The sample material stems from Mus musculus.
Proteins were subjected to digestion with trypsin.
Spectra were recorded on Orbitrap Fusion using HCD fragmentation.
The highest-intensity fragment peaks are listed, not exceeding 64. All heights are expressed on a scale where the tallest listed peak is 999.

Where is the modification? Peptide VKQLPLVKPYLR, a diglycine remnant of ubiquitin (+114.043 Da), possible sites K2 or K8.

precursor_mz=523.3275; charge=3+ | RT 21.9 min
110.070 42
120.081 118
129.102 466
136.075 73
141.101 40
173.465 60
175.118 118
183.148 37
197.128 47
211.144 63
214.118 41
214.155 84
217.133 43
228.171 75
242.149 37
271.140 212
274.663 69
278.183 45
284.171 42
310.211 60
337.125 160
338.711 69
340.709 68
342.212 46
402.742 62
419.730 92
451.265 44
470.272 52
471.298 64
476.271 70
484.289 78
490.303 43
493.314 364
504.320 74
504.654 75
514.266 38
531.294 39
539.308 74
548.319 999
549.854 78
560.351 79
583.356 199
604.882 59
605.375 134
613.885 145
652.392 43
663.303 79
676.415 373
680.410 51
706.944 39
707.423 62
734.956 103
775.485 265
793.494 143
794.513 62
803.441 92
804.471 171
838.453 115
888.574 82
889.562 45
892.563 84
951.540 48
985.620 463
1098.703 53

With the modification at K2, the peptide reads VK[GG]QLPLVKPYLR. The fragment evidence, y8++ at 493.314, y5 at 676.415 and y8 at 985.620, agrees with K2 but not with K8.

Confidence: almost certain, 99%
Fragment matches: 136.075 imm Y; 175.118 y1; 183.148 int LP-CO; 211.144 int LP; 214.155 int QL-CO; 228.171 int VK; 242.149 int QL; 274.663 y4++; 310.211 int PLV; 338.711 y5++; 340.709 b5++; 342.212 b2; 451.265 y3; 470.272 b3; 484.289 int K[GG]QL; 490.303 y11+++; 493.314 y8++; 531.294 y4-NH3; 548.319 y4; 549.854 y9++; 583.356 b4; 605.375 y10-NH3++; 613.885 y10++; 676.415 y5; 680.410 b5; 734.956 y11++; 775.485 y6; 793.494 b6; 888.574 y7; 892.563 b7; 985.620 y8; 1098.703 y9